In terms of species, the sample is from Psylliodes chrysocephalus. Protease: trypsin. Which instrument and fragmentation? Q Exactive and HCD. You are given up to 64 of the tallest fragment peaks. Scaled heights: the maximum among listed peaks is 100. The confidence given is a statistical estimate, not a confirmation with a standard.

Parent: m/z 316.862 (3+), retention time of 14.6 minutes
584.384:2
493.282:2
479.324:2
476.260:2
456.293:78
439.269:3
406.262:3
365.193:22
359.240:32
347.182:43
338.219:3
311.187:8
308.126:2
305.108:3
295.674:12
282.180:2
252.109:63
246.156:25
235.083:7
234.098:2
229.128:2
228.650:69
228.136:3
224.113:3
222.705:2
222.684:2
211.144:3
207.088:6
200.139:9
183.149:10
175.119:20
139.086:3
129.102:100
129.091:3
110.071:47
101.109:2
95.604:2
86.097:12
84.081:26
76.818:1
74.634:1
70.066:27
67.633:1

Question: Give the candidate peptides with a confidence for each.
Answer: HNLKPLAR
Match probability: 0.99

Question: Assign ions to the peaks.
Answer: {"imm P": 70.07, "imm K-NH3": 84.08, "imm L/I": 86.10, "imm H": 110.07, "y1": 175.12, "internal-PL-CO": 183.15, "internal-NL-CO": 200.14, "internal-PL": 211.14, "a2": 224.11, "internal-NL": 228.14, "y4(2+)": 228.65, "y2-NH3": 229.13, "b2-H2O": 234.10, "b2-NH3": 235.08, "y2": 246.16, "b2": 252.11, "internal-PLA": 282.18, "b5(2+)": 295.67, "prec-NH3(3+)": 311.19, "b3-H2O": 347.18, "y3": 359.24, "b3": 365.19, "y7(2+)": 406.26, "y4-NH3": 439.27, "y4": 456.29, "b4-NH3": 476.26, "y5": 584.38}

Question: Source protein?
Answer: Mitochondrial 3-ketoacyl-coa thiolase (PSYICH_LOCUS5255, A0A9P0CQI2), residues 274 to 281.

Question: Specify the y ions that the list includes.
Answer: y1, y2, y3, y4, y5 and y7.

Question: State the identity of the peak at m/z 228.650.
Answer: m/z 228.650 = y4(2+); the last 4 residues (PLAR), charge 2+.